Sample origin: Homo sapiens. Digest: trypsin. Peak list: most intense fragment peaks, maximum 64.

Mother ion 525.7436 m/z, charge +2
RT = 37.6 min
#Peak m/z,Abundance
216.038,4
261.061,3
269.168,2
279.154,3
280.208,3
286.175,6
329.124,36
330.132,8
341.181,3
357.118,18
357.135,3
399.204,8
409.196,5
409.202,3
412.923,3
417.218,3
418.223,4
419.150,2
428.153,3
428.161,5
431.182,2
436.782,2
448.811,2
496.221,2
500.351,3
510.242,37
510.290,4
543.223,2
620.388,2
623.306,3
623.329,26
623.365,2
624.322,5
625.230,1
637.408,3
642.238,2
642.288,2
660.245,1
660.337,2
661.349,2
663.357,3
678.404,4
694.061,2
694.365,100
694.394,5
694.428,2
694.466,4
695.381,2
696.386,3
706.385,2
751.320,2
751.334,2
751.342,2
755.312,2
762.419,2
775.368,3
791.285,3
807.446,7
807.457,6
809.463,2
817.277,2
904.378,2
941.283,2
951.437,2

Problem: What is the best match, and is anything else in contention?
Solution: Y(ph)IAITMMK [0.99]

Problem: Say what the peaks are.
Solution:
409.196	y3
510.242	y4
623.329	y5
694.365	y6
807.446	y7
357.118	b2
428.161	b3
642.288	b5
904.378	b7
755.312	b6-H2O
216.038	a1
329.124	a2
286.175	int. AIT
417.218	int. AITM